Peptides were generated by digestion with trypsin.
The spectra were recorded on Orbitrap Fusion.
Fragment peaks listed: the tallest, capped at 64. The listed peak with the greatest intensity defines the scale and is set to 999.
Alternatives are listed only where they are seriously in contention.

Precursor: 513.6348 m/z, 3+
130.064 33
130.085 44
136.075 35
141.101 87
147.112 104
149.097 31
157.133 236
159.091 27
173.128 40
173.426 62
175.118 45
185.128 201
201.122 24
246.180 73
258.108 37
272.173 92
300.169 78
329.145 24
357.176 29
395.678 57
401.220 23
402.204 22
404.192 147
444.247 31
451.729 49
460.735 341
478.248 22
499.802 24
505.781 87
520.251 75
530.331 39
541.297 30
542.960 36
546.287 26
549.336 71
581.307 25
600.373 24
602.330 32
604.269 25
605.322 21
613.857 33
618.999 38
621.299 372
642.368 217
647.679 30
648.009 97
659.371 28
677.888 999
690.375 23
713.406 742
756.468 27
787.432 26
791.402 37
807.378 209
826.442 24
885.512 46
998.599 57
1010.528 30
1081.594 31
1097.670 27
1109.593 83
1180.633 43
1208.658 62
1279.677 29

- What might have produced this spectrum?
    IAAGEVIERPASVVK, 99%

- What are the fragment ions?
  y1-NH3 130.085 | y1 147.112 | a2 157.133 | y3++ 173.128 | b2 185.128 | y2 246.180 | int. AGE 258.108 | int. AAGE 329.145 | int. AGEV 357.176 | y9++ 499.802 | b6 541.297 | y10++ 549.336 | y6 600.373 | y11++ 613.857 | y12++ 642.368 | y13++ 677.888 | y14++ 713.406 | y7 756.468 | y8 885.512 | y9 998.599 | y10 1097.670

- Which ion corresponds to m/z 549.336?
  At m/z 549.336: y10++, corresponding to the last 10 residues (VIERPASVVK), charge 2+.